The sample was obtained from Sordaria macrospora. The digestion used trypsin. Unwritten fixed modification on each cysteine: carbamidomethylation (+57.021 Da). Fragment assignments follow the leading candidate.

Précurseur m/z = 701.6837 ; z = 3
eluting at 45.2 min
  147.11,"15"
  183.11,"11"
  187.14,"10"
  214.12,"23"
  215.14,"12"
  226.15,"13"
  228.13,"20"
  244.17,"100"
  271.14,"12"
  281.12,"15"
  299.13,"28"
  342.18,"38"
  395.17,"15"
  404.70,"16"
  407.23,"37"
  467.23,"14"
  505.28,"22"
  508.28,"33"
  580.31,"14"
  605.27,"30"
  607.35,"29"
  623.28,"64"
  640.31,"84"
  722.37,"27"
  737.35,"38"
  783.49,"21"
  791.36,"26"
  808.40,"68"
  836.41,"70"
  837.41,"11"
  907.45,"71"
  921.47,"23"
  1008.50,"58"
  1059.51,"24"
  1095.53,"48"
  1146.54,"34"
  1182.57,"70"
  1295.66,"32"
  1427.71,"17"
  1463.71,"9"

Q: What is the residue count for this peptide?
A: 21 residues.

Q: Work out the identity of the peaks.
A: 147.11 -> y1+ | 214.12 -> int. VN | 226.15 -> y2-H2O+ | 228.13 -> b3+ | 244.17 -> y2+ | 271.14 -> int. GVN | 281.12 -> int. NPS-H2O | 299.13 -> int. NPS | 342.18 -> b4+ | 407.23 -> y3+ | 467.23 -> int. PSNPA | 508.28 -> y4+ | 607.35 -> y5+ | 623.28 -> b7-NH3+ | 640.31 -> b7+ | 722.37 -> y6+ | 737.35 -> b8+ | 791.36 -> b9-NH3+ | 808.40 -> b9+ | 836.41 -> y7+ | 907.45 -> y8+ | 921.47 -> b10+ | 1008.50 -> b11+ | 1095.53 -> b12+ | 1182.57 -> y11+ | 1295.66 -> y12+ | 1463.71 -> y14+

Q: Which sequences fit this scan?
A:
- AGVNPSNPALSSTANDVTYPK	99%

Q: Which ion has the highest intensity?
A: m/z: 244.17 | Ion: y2+ | Description: the last 2 residues (PK), charge 1+

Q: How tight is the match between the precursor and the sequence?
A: Computed m/z 701.6833, giving +0.6 ppm error.

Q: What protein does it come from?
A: Uncharacterized protein (SMACR_08759, A0A8S8ZF92), residues 67 to 87.

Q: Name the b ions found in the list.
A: b3, b4, b7, b8, b9, b10, b11 and b12.